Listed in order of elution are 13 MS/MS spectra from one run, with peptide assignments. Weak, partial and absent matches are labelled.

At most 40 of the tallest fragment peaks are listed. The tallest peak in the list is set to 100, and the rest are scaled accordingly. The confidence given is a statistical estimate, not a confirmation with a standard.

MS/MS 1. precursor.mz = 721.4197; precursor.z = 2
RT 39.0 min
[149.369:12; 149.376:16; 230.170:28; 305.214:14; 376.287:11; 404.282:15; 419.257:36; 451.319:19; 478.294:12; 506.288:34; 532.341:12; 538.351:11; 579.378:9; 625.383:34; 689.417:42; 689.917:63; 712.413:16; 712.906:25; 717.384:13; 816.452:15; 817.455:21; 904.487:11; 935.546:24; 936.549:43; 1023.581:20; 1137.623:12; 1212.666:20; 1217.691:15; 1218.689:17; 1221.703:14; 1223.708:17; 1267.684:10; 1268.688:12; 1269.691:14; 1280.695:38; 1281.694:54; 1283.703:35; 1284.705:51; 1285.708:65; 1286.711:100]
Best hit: [TMTpro]-NSPNVSSK[TMTpro] via the M+1 peak (confidence 0.99)
Mods: a TMTpro tag on the N-terminus and a TMTpro tag on K8
Protein match: MTOR-associated protein MEAK7 (MEAK7, Q6P9B6)
Residues the ladder does not order: P3-N4
Assignments:
  936.55 y(6) 13C
  419.26 b(1)
  625.38 y(3)
  506.29 b(2)
  935.55 y(6)
  817.46 b(5) 13C
  451.32 y(1)
  816.45 b(5)
  305.21 whole tag
  717.38 b(4)
  478.29 a(2)
  538.35 y(2)

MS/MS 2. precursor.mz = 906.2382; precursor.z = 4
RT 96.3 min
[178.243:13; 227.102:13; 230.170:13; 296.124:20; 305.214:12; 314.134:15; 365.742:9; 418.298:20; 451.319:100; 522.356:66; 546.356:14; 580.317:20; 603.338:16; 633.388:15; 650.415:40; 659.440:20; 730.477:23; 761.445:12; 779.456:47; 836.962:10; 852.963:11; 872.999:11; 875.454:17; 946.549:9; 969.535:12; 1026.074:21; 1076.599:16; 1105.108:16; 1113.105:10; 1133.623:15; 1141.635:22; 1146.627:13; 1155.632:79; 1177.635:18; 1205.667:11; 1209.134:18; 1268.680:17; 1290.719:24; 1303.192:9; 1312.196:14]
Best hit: [TMTpro]-IQIASESSGIPERP[Oxidation]C[Carbamidomethyl]VLTGTPESIEQAK[TMTpro] (confidence 0.35); or another sequence or form (confidence 0.65)
Assignments:
  451.32 y(1)
  522.36 y(2)
  779.46 y(4)
  650.42 y(3)
  1290.72 b(10)
  730.48 b(4)
  659.44 b(3)
  418.30 b(1)
  296.12 int PES-18
  1209.13 b(20)^2+
  1177.64 b(9)
  603.34 y(8)^2+
  314.13 int PES
  633.39 y(3)-17
  546.36 b(2)
  227.10 int PE
  761.45 y(4)-18
  305.21 whole tag
  1205.67 y(8)
  836.96 b(13)^2+
  946.55 b(6)

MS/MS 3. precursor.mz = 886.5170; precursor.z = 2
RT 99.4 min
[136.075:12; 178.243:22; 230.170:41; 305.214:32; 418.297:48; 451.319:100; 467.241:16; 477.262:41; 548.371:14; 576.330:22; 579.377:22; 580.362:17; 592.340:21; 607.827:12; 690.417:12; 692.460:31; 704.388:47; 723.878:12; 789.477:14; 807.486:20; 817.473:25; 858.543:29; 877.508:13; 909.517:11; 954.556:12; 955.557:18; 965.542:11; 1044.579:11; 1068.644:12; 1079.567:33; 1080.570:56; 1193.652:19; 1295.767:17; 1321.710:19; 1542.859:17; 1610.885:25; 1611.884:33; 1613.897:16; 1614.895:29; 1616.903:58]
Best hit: [TMTpro]-GDVQLFDLQK[TMTpro] via the M+1 peak (confidence 0.99)
Mods: a TMTpro tag on the N-terminus and a TMTpro tag on K10
Protein match: Cytoplasmic dynein 2 intermediate chain 2 (DYNC2I2, Q96EX3)
Residues the ladder does not order: G1-D2
Assignments:
  451.32 y(1)
  1080.57 b(7) 13C
  704.39 b(4)
  477.26 b(2)
  1079.57 b(7)
  305.21 whole tag
  692.46 y(3)
  817.47 b(5)
  576.33 b(3)
  579.38 y(2)
  807.49 y(4)
  955.56 y(5) 13C
  789.48 y(4)-18
  877.51 precursor-17^2+
  954.56 y(5)

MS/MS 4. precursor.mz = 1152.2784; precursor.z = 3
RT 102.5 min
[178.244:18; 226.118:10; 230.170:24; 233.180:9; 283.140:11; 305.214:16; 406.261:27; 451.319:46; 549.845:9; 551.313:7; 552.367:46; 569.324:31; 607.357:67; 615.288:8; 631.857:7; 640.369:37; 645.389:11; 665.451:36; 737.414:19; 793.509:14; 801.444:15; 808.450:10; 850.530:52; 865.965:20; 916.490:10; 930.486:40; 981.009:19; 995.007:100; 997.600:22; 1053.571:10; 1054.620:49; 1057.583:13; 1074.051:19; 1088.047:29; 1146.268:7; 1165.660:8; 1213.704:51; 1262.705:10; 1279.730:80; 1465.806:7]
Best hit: [TMTpro]-TYPK[TMTpro]DPYQEEEWPQGFGQLTK[TMTpro] via the M+1 peak (confidence 0.99)
Mods: a TMTpro tag on the N-terminus, a TMTpro tag on K4 and a TMTpro tag on K21
Protein match: Lysosomal acid phosphatase (ACP2, P11117)
Residues the ladder does not order: P3-K4, P6-Y7, P13-Q14
Assignments:
  995.01 b(11)^2+
  1279.73 y(9)
  607.36 b(5)^2+
  850.53 y(5)
  1213.70 b(5)
  1054.62 y(7)
  451.32 y(1)
  552.37 y(2)
  930.49 b(10)^2+
  640.37 y(9)^2+
  665.45 y(3)
  569.32 b(2)
  1088.05 b(12)^2+
  406.26 b(1)
  997.60 y(6)
  865.97 b(9)^2+
  737.41 b(7)^2+
  305.21 whole tag
  801.44 b(8)^2+
  793.51 y(4)
  283.14 int PQG
  645.39 int PK[TMTpro]D
  1262.71 y(9)-17
  808.45 int YPK[TMTpro]D
  226.12 int PQ
  549.85 b(4)^2+
  615.29 int PQGFGQ
  1165.66 y(8)-17
  1465.81 y(10)
  551.31 b(2)-18
  1146.27 precursor-17^3+
  631.86 y(9)-17^2+

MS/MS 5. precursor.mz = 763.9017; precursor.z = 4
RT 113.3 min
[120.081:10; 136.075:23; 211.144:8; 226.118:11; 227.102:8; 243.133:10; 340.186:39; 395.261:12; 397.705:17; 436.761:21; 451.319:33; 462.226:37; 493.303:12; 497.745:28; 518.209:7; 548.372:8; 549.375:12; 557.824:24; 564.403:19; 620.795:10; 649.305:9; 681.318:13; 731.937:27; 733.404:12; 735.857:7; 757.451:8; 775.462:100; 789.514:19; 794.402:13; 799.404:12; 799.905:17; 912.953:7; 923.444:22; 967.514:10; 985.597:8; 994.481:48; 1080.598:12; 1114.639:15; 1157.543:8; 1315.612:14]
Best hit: [TMTpro]-DIAEPHIPC[Carbamidomethyl]LM[Oxidation]PEYFEPQIK[TMTpro] via the M+1 peak (confidence 0.90)
Mods: a TMTpro tag on the N-terminus, carbamidomethylation on C9, oxidation on M11 and a TMTpro tag on K20
Protein match: Small ribosomal subunit protein mS39 (PTCD3, Q96EY7)
Residues the ladder does not order: D1-E4, P5-H6, P8-M11, P12-E16, P17-Q18
Assignments:
  451.32 y(1)
  136.08 imm. Y
  564.40 y(2)
  789.51 y(4)
  799.91 b(11)^2+ 13C
  1080.60 b(7)
  733.40 b(4)
  395.26 y(4)^2+
  799.40 b(11)^2+
  120.08 imm. F
  967.51 b(6)
  518.21 int PC[Carbamidomethyl]LM[Oxidation]

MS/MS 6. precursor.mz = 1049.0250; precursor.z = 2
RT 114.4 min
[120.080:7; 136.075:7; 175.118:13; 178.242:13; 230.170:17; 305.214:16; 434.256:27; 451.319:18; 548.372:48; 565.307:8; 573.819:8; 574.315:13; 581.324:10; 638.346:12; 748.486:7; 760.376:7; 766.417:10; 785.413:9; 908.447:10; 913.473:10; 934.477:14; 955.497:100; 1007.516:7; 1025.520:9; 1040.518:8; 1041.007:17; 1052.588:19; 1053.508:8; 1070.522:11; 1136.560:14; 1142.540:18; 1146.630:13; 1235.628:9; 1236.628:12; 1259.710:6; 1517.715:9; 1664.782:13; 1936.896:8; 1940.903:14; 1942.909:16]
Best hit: [TMTpro]-EFGFQNN[Deamidated]GFSVYINR (confidence 0.99)
Mods: a TMTpro tag on the N-terminus and deamidation on N7
Protein match: Nuclear protein localization protein 4 homolog (NPLOC4, Q8TAT6)
Residues the ladder does not order: G8-V11, Y12-N14
Assignments:
  955.50 y(8)
  434.26 b(1)
  1142.54 b(7)
  305.21 whole tag
  175.12 y(1)
  638.35 b(3)
  1070.52 y(9)
  913.47 b(5)
  581.32 b(2)
  785.41 b(4)
  565.31 y(4)
  120.08 imm. F
  136.08 imm. Y

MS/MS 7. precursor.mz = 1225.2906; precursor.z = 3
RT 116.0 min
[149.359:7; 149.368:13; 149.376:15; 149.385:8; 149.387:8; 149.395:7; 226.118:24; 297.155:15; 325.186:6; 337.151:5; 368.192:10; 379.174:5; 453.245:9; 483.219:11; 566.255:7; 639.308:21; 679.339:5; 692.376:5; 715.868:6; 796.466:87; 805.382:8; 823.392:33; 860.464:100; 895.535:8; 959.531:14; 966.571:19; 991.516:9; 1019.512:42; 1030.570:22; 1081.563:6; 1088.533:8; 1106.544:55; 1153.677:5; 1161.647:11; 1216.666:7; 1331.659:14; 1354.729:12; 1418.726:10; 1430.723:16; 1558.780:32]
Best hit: [TMTpro]-SC[Carbamidomethyl]SPSPVSPQVQPQAADTISDSVAVPASLLGM[Oxidation]R via the M+1 peak (confidence 0.90)
Mods: a TMTpro tag on the N-terminus, carbamidomethylation on C2 and oxidation on M32
Protein match: Anillin (ANLN, Q9NQW6)
Residues the ladder does not order: S1-S3, P4-S5, P6-V7, P9-Q10, P13-I19, S20-D21, S22-V23, P26-A27, S28-L30, G31-R33
Assignments:
  860.46 y(8)
  796.47 y(8)-64
  1106.54 b(8)
  1019.51 b(7)
  823.39 b(5)
  1558.78 b(12)
  226.12 int PQ
  1030.57 y(10)
  639.31 b(3)
  966.57 y(10)-64
  1430.72 b(11)
  297.16 int PQA
  1331.66 b(10)
  959.53 y(9)
  1354.73 y(14)-64
  483.22 int PQAAD
  1418.73 y(14)
  368.19 int PQAA
  991.52 a(7)
  453.25 int PQVQ
  895.54 y(9)-64
  1088.53 b(8)-18
  805.38 b(5)-18
  1216.67 y(12)
  325.19 int PQV
  379.17 y(3)
  692.38 y(6)

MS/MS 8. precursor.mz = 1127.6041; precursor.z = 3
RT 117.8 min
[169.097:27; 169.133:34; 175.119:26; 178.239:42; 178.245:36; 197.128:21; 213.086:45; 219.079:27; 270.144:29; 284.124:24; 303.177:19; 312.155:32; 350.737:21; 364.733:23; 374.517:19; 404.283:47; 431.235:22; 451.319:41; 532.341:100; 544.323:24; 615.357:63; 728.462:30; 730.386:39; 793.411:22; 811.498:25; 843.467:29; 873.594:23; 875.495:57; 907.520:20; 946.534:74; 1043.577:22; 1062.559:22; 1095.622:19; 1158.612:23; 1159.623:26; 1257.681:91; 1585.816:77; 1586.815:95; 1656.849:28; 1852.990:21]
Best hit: [TMTpro]-VQPVM[Oxidation]APDVPATPVAPTESQTVLDALQQR via the M+2 peak (confidence 0.99)
Mods: a TMTpro tag on the N-terminus and oxidation on M5
Protein match: Coiled-coil and C2 domain-containing protein 1B (CC2D1B, Q5T0F9)
Residues the ladder does not order: P3-V4, P10-V14, P16-V22
Assignments:
  532.34 b(2)
  1586.82 y(14) 13C
  1257.68 b(9)
  1585.82 y(14)
  946.53 b(6)
  615.36 y(5)
  875.50 b(5)
  404.28 b(1)
  213.09 int PD
  730.39 y(6)
  169.13 int PV-28
  312.16 int PDV
  728.46 b(4)
  270.14 int PAT
  843.47 y(7)
  1656.85 y(15)
  169.10 int AP
  219.08 int M[Oxidation]A
  175.12 y(1)
  1159.62 b(8) 13C
  811.50 b(5)-64
  284.12 int APD
  544.32 y(4)
  1158.61 b(8)
  1043.58 b(7)
  793.41 y(14)^2+
  431.24 y(3)
  197.13 int PV
  303.18 y(2)

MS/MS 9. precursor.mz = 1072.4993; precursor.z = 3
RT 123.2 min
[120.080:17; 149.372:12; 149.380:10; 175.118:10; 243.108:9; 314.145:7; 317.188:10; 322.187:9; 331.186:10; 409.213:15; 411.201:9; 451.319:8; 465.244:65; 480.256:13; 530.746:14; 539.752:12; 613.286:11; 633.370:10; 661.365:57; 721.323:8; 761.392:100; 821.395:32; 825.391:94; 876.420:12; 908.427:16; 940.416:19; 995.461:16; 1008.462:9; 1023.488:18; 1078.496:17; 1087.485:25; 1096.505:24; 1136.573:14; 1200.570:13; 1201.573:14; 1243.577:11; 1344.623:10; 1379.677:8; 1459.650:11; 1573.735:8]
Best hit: [TMTpro]-C[Carbamidomethyl]PVC[Carbamidomethyl]SSTFTDLEANQLFDPM[Oxidation]TGTFR via the M+1 peak (confidence 0.95)
Mods: a TMTpro tag on the N-terminus, carbamidomethylation on C1, carbamidomethylation on C4 and oxidation on M20
Protein match: General transcription factor IIE subunit 1 (GTF2E1, P29083)
Residues the ladder does not order: P2-V3, L11-Q15, P19-T21, G22-T23
Assignments:
  761.39 y(7)-64
  825.39 y(7)
  465.24 b(1)
  661.37 b(3)
  821.40 b(4)
  1087.49 y(9)
  1096.51 b(7)
  940.42 y(8)
  1023.49 y(9)-64
  1078.50 b(7)-18
  120.08 imm. F
  908.43 b(5)
  995.46 b(6)
  1136.57 y(10)-64
  1201.57 y(10) 13C
  1200.57 y(10)
  480.26 y(4)
  876.42 y(8)-64
  1243.58 b(8)
  1459.65 b(10)
  1344.62 b(9)
  633.37 a(3)
  175.12 y(1)
  322.19 y(2)
  243.11 int NQ
  314.15 int ANQ

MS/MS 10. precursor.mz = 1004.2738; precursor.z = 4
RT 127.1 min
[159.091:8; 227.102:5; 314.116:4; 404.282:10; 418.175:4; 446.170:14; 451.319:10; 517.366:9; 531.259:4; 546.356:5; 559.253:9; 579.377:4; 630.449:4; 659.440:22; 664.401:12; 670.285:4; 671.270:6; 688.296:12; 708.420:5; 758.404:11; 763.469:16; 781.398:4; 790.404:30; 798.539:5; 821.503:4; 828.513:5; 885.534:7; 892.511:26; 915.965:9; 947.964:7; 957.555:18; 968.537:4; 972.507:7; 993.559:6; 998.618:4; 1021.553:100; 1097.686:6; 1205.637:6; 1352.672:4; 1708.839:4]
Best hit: [TMTpro]-ALGIPELVSQSQAVDPEQFSSQDSNIM[Oxidation]LEQK[TMTpro] via the M+1 peak (confidence 0.90)
Mods: a TMTpro tag on the N-terminus, oxidation on M27 and a TMTpro tag on K31
Protein match: Nuclear receptor coactivator 2 (NCOA2, Q15596)
Residues the ladder does not order: A1-G3, P5-E6, S9-I26
Assignments:
  659.44 b(4)
  451.32 y(1)
  885.53 b(6)
  1097.69 b(8)
  708.42 y(3)
  546.36 b(3)
  579.38 y(2)
  998.62 b(7)
  821.50 y(4)
  968.54 y(5)

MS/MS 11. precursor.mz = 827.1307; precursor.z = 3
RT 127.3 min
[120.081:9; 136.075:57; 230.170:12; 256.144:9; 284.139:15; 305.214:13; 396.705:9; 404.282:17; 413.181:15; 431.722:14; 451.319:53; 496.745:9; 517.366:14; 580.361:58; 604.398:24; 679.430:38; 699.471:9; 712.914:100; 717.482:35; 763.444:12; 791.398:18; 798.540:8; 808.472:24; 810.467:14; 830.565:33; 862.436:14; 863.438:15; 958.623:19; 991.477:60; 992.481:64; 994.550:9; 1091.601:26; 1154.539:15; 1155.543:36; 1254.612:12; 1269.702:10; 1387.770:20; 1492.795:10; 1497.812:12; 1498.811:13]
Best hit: [TMTpro]-VISLLQQGEDPWEVEK[TMTpro] via the M+1 peak (confidence 0.99)
Mods: a TMTpro tag on the N-terminus and a TMTpro tag on K16
Residues the ladder does not order: Q7-D10
Assignments:
  580.36 y(2)
  451.32 y(1)
  679.43 y(3)
  717.48 b(4)
  830.57 b(5)
  1091.60 y(6)
  604.40 b(3)
  808.47 y(4)
  1387.77 b(10)
  958.62 b(6)
  404.28 b(1)
  413.18 int PWE
  517.37 b(2)
  305.21 whole tag
  699.47 b(4)-18
  994.55 y(5)

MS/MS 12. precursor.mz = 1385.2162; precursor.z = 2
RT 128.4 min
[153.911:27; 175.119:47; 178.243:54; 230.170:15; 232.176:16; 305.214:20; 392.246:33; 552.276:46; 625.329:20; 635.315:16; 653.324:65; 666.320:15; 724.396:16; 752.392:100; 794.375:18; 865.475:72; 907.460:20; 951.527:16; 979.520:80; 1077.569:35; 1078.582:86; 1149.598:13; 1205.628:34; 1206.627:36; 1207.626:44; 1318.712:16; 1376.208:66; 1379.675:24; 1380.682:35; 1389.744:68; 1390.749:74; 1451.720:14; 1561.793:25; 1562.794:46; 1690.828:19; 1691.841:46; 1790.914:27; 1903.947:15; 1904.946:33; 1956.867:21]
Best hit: [TMTpro]-SC[Carbamidomethyl]TVLNVEGDALGAGLLQNYVDR via the M+1 peak (confidence 0.99)
Mods: a TMTpro tag on the N-terminus and carbamidomethylation on C2
Protein match: Neutral amino acid transporter B(0) (SLC1A5, Q15758)
Residues the ladder does not order: G9-D10, G13-A14, G15-L16, N19-D22
Assignments:
  752.39 b(4)
  1078.58 b(7)
  979.52 b(6)
  1390.75 y(13) 13C
  865.48 b(5)
  1389.74 y(13)
  1376.21 precursor-17^2+
  653.32 b(3)
  175.12 y(1)
  552.28 b(2)
  1691.84 b(14)
  1562.79 y(15) 13C
  1207.63 b(8)
  1206.63 y(11) 13C
  1077.57 y(9)
  1380.68 b(10) 13C
  1205.63 y(11)
  392.25 b(1)
  1904.95 y(18) 13C
  1561.79 y(15)
  1379.68 b(10)
  305.21 whole tag
  907.46 y(7)
  625.33 a(3)
  1690.83 y(16)
  794.38 y(6)
  951.53 a(6)
  635.32 b(3)-18
  1318.71 y(12)
  724.40 a(4)
  1903.95 y(18)
  666.32 y(5)

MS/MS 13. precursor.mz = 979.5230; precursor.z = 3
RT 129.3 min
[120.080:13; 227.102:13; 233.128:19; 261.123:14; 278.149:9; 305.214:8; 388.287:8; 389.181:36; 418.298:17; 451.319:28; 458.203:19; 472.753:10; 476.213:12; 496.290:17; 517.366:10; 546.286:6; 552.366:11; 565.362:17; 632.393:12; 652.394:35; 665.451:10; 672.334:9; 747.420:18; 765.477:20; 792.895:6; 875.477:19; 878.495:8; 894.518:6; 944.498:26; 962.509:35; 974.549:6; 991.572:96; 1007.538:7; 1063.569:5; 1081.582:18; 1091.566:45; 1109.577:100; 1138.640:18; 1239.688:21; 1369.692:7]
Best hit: [TMTpro]-IVDDQSFPYQSITFPELSNK[TMTpro] (confidence 0.99)
Mods: a TMTpro tag on the N-terminus and a TMTpro tag on K20
Protein match: Beta-hexosaminidase subunit beta (HEXB, P07686)
Termini: one end was not made by the enzyme
Residues the ladder does not order: P8-Y9, Q10-I12
Assignments:
  1109.58 b(7)
  991.57 y(6)
  1091.57 b(7)-18
  389.18 int PYQ
  652.39 y(3)
  962.51 b(6)
  451.32 y(1)
  944.50 b(6)-18
  1239.69 y(8)
  765.48 y(4)
  875.48 b(5)
  233.13 int PY-28
  1081.58 a(7)
  747.42 b(4)
  1138.64 y(7)
  496.29 y(6)^2+
  565.36 y(2)
  418.30 b(1)
  261.12 int PY
  120.08 imm. F
  227.10 int PE
  632.39 b(3)
  476.21 int PYQS
  517.37 b(2)
  305.21 whole tag
  1369.69 b(9)
  894.52 y(5)
  974.55 y(6)-17

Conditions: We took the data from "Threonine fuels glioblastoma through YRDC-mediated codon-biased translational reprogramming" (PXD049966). The sample under study is from Homo sapiens. The digesting enzyme was trypsin. Instrument: Orbitrap Fusion Lumos, HCD.